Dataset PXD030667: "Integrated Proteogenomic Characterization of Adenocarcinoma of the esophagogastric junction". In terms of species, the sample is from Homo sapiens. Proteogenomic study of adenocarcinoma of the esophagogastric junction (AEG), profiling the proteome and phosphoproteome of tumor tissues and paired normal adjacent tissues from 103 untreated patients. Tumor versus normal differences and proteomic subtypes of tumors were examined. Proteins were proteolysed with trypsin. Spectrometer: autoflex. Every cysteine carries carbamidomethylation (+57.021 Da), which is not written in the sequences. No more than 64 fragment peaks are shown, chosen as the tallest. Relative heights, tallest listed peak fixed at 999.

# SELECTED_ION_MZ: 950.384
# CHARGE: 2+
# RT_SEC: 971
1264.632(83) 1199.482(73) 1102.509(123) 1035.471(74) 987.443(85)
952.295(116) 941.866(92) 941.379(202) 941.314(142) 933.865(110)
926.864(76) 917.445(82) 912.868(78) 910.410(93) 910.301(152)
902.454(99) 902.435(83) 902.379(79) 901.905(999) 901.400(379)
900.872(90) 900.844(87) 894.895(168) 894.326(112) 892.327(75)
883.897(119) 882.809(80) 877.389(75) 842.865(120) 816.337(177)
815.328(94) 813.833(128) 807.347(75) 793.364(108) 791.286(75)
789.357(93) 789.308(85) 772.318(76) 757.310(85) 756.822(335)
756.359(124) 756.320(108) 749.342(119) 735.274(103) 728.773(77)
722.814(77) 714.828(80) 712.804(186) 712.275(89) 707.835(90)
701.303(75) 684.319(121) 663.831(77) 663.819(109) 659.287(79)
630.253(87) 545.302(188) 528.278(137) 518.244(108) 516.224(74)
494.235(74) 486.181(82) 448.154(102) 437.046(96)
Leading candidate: GTDDSPKDS(+79.97)QEDLQER - 0.90
Modifications: phosphorylation on S9; Calculated monoisotopic mass: 1898.7531 Da
Fragment annotation: 901.400 (precursor-H3PO4^2), 941.379 (precursor-H2O^2), 545.302 (y4), 712.804 (y11^2), 816.337 (b8), 528.278 (y4-NH3), 813.833 (y13^2), 663.819 (y11-H3PO4^2), 756.320 (y12^2), 941.866 (precursor-NH3^2), 912.868 (y15-H2O^2), 701.303 (b7)